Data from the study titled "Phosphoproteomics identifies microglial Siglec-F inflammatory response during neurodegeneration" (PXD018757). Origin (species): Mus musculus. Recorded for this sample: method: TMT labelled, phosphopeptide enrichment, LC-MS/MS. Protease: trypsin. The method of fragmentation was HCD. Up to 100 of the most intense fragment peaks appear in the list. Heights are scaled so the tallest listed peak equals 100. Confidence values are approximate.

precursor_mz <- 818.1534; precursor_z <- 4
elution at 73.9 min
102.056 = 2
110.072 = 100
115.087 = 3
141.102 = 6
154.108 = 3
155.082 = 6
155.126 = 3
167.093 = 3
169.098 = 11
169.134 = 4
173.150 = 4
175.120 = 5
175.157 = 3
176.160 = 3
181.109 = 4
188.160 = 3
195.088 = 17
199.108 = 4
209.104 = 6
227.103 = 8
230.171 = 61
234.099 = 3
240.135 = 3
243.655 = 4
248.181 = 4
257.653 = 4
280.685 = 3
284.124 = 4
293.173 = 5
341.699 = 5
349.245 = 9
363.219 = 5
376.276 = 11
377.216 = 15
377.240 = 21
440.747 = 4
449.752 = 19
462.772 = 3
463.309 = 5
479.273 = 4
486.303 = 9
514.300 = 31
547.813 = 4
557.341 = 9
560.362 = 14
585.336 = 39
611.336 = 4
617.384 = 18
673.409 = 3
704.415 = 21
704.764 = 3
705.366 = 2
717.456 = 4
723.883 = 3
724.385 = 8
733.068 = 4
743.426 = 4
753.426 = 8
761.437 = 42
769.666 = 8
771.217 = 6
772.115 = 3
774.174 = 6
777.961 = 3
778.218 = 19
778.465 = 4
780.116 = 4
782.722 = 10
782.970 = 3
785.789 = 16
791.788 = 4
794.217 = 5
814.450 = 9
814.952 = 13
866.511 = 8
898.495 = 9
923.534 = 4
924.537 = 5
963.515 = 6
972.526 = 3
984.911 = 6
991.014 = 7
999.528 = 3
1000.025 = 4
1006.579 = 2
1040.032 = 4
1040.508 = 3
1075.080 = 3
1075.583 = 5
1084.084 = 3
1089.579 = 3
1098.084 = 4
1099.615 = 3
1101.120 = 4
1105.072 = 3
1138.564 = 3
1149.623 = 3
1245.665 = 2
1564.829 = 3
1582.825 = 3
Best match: [TMT6plex]-FHAPALGPEPAART[Phospho]PEGS[Phospho]PVHGSGPSK[TMT6plex], probability 99%
Chemical formula: C133[13C]8H221N37[15N]2O46P2 | Precursor error: +0.2 ppm | Intensity explained: 69% | Backbone bonds with an ion: 16 of 26 | Protein: Adenomatous polyposis coli protein 2 (Apc2, Q9Z1K7) | Location: 91-117 | Order taken from the database: P8-E9, P10-S18, P19-V20
Assigned peaks: 102.06 is E immonium, 110.07 is H immonium, 141.10 is internal AP-CO, 155.08 is internal GP, 167.09 is internal HG-CO, 169.10 is internal AP, 181.11 is internal HA-CO, 195.09 is internal HG, 199.11 is internal PE-CO, 209.10 is internal HA, 227.10 is internal PE, 230.17 is intact tag, 240.14 is internal APA, 257.65 is b2++, 280.69 is y3++, 284.12 is internal GPE, 293.17 is b3++, 341.70 is b4++, 349.25 is a1+, 376.28 is y1+, 377.22 is b5++, 377.24 is b1+, 440.75 is y7-H2O++, 449.75 is y7++, 463.31 is y2+, 486.30 is a2+, 514.30 is b2+, 547.81 is y9++, 557.34 is a3+, 560.36 is y3+, 585.34 is b3+, 617.38 is y4+, 704.42 is y5+, 723.88 is y13-H3PO4++, 743.43 is y6-H2O+, 753.43 is b5+, 761.44 is y6+, 814.45 is b14-H3PO4++, 814.95 is b14-H3PO4++ isotope, 866.51 is b6+, 898.50 is y7+, 923.53 is b7+, 1149.62 is b9+